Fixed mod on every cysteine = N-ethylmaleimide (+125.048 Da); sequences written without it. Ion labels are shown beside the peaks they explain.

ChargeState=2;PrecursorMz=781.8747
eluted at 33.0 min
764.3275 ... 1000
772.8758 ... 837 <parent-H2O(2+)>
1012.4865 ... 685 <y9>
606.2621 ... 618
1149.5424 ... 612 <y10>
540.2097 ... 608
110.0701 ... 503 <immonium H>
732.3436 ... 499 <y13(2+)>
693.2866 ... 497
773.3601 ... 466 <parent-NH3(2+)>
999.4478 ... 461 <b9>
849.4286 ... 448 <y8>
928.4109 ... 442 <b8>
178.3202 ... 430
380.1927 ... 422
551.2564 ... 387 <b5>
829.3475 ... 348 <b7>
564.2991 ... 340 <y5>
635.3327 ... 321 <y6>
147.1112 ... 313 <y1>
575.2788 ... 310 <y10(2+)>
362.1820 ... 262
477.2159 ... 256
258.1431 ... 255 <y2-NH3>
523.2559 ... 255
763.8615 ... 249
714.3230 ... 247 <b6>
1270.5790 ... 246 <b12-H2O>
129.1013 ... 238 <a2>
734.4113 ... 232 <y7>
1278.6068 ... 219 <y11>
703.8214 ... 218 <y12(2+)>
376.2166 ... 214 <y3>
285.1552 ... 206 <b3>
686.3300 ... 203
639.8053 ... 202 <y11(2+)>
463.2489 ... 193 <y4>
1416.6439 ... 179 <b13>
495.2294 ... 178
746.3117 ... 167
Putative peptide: VGQEHYDVATSTQK
Confidence: confident, 99%
Alternatives: none
Mods: none
Molecular formula: C66H103N19O25
Matched intensity: 65%
Bonds covered: 12 of 13
Observed mass: 1561.735 Da
Termini: one end was not made by the enzyme
Residues the ladder does not order: T12-Q13

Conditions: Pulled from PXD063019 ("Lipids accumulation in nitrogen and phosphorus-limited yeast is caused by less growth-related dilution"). The study covers Yarrowia lipolytica and Rhodotorula toruloides. Sample conditions: strain: IFO0880; material: cells; method: label-free data-dependent acquisition, Orbitrap Fusion Lumos. The digesting enzyme was trypsin. Precursor fragmentation: HCD.